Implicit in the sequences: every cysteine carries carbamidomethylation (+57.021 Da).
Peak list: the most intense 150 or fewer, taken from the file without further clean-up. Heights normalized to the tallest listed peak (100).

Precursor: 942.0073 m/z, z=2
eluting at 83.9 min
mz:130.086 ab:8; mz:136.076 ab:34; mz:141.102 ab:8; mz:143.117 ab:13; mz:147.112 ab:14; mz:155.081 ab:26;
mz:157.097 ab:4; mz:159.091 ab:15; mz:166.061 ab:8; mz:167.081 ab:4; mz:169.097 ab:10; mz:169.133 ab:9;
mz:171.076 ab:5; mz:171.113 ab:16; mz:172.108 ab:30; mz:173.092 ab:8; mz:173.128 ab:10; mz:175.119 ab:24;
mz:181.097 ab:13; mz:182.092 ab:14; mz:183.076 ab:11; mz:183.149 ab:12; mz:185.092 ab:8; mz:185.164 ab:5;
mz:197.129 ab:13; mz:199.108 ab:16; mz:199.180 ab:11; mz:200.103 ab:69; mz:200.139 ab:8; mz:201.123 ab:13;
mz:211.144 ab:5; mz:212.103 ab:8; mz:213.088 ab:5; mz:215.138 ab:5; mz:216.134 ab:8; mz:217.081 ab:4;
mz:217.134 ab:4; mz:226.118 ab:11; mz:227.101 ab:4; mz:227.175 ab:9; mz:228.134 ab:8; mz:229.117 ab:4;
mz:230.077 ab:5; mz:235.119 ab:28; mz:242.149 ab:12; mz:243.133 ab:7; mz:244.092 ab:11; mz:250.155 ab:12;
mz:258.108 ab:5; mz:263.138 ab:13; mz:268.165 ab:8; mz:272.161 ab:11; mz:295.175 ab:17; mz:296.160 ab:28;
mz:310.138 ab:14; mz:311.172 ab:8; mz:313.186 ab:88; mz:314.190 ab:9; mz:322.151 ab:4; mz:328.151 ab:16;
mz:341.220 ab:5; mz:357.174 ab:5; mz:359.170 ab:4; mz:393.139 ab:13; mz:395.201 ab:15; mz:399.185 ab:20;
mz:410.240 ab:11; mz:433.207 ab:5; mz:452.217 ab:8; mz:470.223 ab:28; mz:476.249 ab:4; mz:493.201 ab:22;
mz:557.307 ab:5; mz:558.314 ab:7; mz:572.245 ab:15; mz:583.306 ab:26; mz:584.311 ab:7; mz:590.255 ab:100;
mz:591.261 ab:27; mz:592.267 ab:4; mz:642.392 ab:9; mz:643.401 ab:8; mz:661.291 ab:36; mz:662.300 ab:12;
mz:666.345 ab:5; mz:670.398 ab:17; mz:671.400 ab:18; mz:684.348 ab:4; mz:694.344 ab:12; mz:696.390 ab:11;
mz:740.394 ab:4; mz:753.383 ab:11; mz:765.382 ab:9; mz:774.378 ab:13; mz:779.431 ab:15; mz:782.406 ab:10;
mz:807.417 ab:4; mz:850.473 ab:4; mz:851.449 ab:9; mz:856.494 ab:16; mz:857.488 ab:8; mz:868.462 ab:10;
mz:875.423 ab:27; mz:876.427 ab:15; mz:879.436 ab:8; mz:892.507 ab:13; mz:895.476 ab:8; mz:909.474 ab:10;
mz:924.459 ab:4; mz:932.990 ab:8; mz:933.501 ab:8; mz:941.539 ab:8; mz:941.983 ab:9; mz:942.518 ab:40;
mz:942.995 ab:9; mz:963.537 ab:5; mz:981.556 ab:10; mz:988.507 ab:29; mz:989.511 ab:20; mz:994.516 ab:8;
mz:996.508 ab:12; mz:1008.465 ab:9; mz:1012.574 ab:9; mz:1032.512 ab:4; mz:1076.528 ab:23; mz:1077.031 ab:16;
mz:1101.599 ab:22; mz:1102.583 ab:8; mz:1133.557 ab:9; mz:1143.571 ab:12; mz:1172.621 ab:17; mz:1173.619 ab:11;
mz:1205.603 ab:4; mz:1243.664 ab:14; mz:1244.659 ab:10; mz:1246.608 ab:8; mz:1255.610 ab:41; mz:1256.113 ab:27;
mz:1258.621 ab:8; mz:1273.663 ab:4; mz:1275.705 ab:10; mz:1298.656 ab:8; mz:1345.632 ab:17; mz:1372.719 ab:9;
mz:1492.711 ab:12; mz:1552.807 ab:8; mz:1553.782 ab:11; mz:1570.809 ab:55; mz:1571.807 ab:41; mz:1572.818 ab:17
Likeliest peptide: QALPTEAAILTLAPHSSY (strong)
Mods: none
Formula: C85H135N21O27
Precursor error: +8.7 ppm
Intensity explained: 56%
Backbone bonds with an ion: 14 of 17
Protein: Lysophosphatidylcholine acyltransferase 1 (LPCAT1, Q8NF37)
Organism: Homo sapiens
Measured neutral mass: 1882.000 Da
Assigned peaks: 590.255 is y5; 313.186 is b3; 200.103 is b2; 1570.809 is y15; 1571.807 is y15 isotope; 661.291 is y6; 136.076 is imm Y; 172.108 is a2; 988.507 is y9; 235.119 is internal-PH; 470.223 is internal-PTEAA; 296.160 is b3-NH3; 591.261 is y5 isotope; 875.423 is y8; 583.306 is internal-PTEAAI; 1101.599 is y10; 493.201 is y4; 989.511 is y9 isotope; 399.185 is internal-PTEA; 295.175 is b3-H2O; 1572.818 is y15 2nd isotope; 1172.621 is y11; 328.151 is internal-PTE; 171.113 is internal-PT-CO; 199.108 is internal-PT; 572.245 is y5-H2O; 876.427 is y8 isotope; 310.138 is internal-PTE-H2O; 182.092 is b2-H2O; 1243.664 is y12; 197.129 is internal-LT-H2O; 181.097 is internal-PT-H2O; 774.378 is y7; 694.344 is b7-NH3; 183.149 is internal-LP-CO; 662.300 is y6 isotope; 183.076 is b2-NH3; 1173.619 is y11 isotope; 199.180 is internal-IL-CO; 410.240 is b4; 1275.705 is b13-H2O; 1244.659 is y12 isotope; 169.097 is internal-AP; 782.406 is b8; 1372.719 is y13; 851.449 is b17²⁺; 314.190 is b3 isotope; 765.382 is b8-NH3; 227.175 is internal-IL; 1552.807 is y15-H2O; 895.476 is b9; 932.990 is prec-H2O²⁺; 141.102 is internal-AP-CO; 584.311 is internal-PTEAAI isotope; 211.144 is internal-LP; 215.138 is internal-LT; 322.151 is internal-PHS; 592.267 is y5 2nd isotope

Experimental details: Species: Homo sapiens. The sample: material: lung tissue; clinical group: lung adenocarcinoma tumor; method: nanoLC-MS/MS, Q Exactive Plus, data-dependent, label-free. Fragmentation: HCD.